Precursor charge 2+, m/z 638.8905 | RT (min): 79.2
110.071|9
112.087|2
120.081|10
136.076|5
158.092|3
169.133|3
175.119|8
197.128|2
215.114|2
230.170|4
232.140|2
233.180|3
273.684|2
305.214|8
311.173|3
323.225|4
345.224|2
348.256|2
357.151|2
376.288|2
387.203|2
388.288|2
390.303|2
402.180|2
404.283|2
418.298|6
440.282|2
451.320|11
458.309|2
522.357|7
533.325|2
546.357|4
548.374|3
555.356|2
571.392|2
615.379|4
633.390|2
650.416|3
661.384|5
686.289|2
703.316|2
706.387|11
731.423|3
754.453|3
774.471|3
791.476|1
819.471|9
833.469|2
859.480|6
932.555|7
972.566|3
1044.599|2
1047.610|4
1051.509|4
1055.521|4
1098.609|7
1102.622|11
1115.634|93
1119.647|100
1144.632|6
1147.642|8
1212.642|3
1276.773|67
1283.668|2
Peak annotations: immonium R-NH3 at 112.09; y1-NH3 at 158.09; y1 at 175.12; y2-NH3 at 215.11; y2 at 232.14; cleaved tag at 305.21; y3 at 345.22; a1 at 390.30; b1 at 418.30; y4 at 458.31; b2 at 546.36; y5 at 571.39; b3 at 706.39; y6 at 731.42; a4 at 791.48; b4 at 819.47; y7 at 859.48; b5 at 932.56; prec at 1276.77
Proposed peptide: (+304.21)-LQC(+57.02)LLLGR - 90%
Modified residues: a TMTpro tag on the N-terminus and carbamidomethylation on C3
Elemental formula: C50[13C]7H102N14[15N]2O14S
Precursor error: +0.5 ppm
Bond coverage: 7 of 7
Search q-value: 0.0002
Source protein: RCG37902 (Lrrc8b, A6K5Q4)
Taxon: Rattus norvegicus
Observed mass: 1275.766 Da
Order not shown by the fragments: none

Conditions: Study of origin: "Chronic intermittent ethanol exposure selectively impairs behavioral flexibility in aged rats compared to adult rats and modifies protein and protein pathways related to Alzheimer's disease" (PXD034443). Sample species: Rattus norvegicus. Experimental condition: material: hippocampus; time: aged (70 weeks old at start); tmt mix: ethanol gavage and water gavage rats; fraction: 24. The enzyme used for digestion was trypsin. These spectra were measured on Q Exactive HF.